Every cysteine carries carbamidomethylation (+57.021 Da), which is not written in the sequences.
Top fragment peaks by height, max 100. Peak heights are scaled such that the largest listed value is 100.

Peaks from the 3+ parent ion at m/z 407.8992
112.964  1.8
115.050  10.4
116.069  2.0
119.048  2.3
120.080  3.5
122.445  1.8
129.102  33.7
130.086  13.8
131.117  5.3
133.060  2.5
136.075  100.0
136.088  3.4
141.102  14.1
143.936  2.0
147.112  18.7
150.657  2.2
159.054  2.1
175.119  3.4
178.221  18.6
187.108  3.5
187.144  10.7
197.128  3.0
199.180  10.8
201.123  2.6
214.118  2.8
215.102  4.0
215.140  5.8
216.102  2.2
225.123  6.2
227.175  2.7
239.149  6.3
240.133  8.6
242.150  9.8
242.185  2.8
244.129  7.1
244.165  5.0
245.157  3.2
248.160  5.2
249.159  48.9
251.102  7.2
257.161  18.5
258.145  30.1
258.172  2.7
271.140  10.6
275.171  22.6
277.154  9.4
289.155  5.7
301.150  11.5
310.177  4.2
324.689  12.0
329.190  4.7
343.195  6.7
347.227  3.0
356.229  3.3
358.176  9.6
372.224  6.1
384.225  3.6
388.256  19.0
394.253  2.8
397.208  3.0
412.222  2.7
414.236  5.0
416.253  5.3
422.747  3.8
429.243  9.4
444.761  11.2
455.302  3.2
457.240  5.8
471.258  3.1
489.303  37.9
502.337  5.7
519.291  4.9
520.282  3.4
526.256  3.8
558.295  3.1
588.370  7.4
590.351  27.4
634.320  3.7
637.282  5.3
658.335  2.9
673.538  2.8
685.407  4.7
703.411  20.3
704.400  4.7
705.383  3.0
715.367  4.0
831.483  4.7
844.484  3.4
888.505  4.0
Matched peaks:
imm(Y): 136.075
a2: 249.159
y4: 489.303
y1-H2O: 129.102
y2-NH3: 258.145
y2: 275.171
y6: 703.411
y3: 388.256
y1: 147.112
y2-H2O: 257.161
y1-NH3: 130.086
int TL-CO: 187.144
int LQ: 242.150
b2: 277.154
y5: 588.370
y6-H2O²⁺: 343.195
int K[+114.0429]DV: 457.240
int TL: 215.140
b3: 519.291
b5-H2O: 715.367
int DV: 215.102
b4: 634.320
int DV-CO: 187.108
int LK[+114.0429]: 356.229
y4²⁺: 245.157
int LK[+114.0429]D: 471.258
int TL-H2O: 197.128
int VT: 201.123
Potential peptides:
* YLK[+114.0429]DVTLQK | 0.99
Molecular formula: C55H92N14O17 | Monoisotopic mass: 1220.6765 Da | Mass error: -0.6 ppm | Intensity explained: 57% | Cleavages seen: 7 of 8 | From protein: Large ribosomal subunit protein uL22 (RPL17, P18621) | Position in protein: 47-55 | Protein's organism: Homo sapiens | Precursor neutral mass: 1220.676 Da

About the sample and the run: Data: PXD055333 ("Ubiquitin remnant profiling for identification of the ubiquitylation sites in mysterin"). organism=Homo sapiens. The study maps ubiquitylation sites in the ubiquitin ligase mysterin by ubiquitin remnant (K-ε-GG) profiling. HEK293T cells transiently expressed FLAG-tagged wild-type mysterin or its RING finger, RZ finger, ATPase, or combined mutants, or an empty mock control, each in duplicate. Recorded for this sample: strain: HEK293T; material: cells; genotype: mysterin wild type overexpression; extract: K-ε-GG ubiquitin remnant peptide enrichment. Digestion was done with trypsin. Mass spectrometer Orbitrap Fusion Lumos, fragmentation HCD.